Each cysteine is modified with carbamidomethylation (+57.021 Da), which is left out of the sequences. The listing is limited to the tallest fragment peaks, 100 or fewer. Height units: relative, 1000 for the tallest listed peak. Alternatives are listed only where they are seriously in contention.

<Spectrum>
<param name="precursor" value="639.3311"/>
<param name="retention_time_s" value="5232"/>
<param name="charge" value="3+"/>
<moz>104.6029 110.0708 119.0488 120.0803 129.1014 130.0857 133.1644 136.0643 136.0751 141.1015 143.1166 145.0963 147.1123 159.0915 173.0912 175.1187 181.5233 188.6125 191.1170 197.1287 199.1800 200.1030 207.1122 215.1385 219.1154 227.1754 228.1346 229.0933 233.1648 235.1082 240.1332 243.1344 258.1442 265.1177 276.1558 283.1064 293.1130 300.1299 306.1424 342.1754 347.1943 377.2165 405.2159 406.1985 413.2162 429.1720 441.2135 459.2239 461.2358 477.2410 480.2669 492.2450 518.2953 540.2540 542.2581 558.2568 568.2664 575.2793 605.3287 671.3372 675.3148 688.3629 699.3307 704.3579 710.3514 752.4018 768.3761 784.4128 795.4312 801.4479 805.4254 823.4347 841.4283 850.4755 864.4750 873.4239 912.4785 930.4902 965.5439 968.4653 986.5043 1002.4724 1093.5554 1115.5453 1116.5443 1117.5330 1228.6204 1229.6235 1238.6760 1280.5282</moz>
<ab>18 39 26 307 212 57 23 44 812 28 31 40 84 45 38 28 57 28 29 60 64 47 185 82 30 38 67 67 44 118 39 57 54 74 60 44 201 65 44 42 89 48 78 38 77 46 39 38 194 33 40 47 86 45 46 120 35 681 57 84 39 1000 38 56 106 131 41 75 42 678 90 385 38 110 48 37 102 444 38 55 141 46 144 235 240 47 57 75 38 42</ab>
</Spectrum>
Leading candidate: FKEISFAYEILNNAEK (0.99)
Modifications: none
Calculated monoisotopic mass: 1914.9727 Da
Matched intensity: 81%
Bonds covered: 13 of 15
Observed mass: 1914.971 Da
Ions assigned:
120.0803 → imm F
129.1014 → y1-H2O
130.0857 → y1-NH3
136.0751 → imm Y
147.1123 → y1
199.1800 → internal IL-CO
207.1122 → internal SF-CO
215.1385 → internal EI-CO
227.1754 → internal IL
228.1346 → internal LN
229.0933 → internal NN
235.1082 → internal SF
243.1344 → internal EI
258.1442 → y2-H2O
265.1177 → internal YE-CO
276.1558 → y2
293.1130 → internal YE
300.1299 → internal NNA
306.1424 → internal SFA
342.1754 → internal LNN
347.1943 → y3
377.2165 → a3
405.2159 → b3
406.1985 → internal YEI
413.2162 → internal LNNA
429.1720 → internal NNAE
461.2358 → y4
518.2953 → b4
558.2568 → y5-NH3
575.2793 → y5
605.3287 → b5
671.3372 → y6-NH3
688.3629 → y6
752.4018 → b6
784.4128 → y7-NH3
801.4479 → y7
805.4254 → b7-H2O
823.4347 → b7
912.4785 → y8-H2O
930.4902 → y8
986.5043 → b8
1093.5554 → y9
1115.5453 → b9
1116.5443 → b9 M+1
1228.6204 → b10
1229.6235 → b10 M+1

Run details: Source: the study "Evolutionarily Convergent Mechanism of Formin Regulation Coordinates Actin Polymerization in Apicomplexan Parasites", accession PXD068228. The sample derives from Toxoplasma gondii ME49. Experimental condition: strain: ME49; extract: in-gel tryptic digest. The digestion used trypsin. Acquired on Orbitrap Eclipse.